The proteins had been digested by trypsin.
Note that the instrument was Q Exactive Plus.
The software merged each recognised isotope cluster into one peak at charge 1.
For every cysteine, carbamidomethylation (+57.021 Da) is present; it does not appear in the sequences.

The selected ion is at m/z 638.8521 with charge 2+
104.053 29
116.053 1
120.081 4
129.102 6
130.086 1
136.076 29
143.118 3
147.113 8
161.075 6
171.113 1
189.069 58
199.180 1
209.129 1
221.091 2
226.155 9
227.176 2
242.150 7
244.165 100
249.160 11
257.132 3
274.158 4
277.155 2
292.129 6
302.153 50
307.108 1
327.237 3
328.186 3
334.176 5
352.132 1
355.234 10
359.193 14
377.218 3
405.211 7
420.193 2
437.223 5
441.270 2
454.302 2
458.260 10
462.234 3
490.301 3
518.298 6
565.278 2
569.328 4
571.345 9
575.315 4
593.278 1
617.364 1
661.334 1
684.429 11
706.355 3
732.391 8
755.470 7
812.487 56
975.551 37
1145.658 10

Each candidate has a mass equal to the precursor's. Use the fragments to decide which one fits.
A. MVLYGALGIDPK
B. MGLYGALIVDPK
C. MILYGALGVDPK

Answer: B
The b and y ions that match come to 4 for A, 14 for B and 5 for C.

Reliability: 99%
Fragment ions:
| m/z | ion |
|---|---|
| 104.053 | imm M |
| 129.102 | y(1)-H2O |
| 130.086 | y(1)-NH3 |
| 136.076 | imm Y |
| 143.118 | internal-GL-CO |
| 147.113 | y(1) |
| 161.075 | a(2) |
| 171.113 | internal-GL |
| 189.069 | b(2) |
| 199.180 | internal-LI-CO |
| 221.091 | internal-YG |
| 226.155 | y(2)-H2O |
| 227.176 | internal-LI |
| 242.150 | internal-GAL |
| 244.165 | y(2) |
| 249.160 | internal-LY-CO |
| 274.158 | a(3) |
| 277.155 | internal-LY |
| 292.129 | internal-YGA |
| 302.153 | b(3) |
| 328.186 | internal-IVD |
| 334.176 | internal-GLY |
| 355.234 | internal-GALI |
| 359.193 | y(3) |
| 405.211 | internal-LYGA |
| 441.270 | internal-LIVD |
| 458.260 | y(4) |
| 565.278 | a(6) |
| 571.345 | y(5) |
| 593.278 | b(6) |
| 684.429 | y(6) |
| 706.355 | b(7) |
| 755.470 | y(7) |
| 812.487 | y(8) |
| 975.551 | y(9) |
| 1145.658 | y(11) |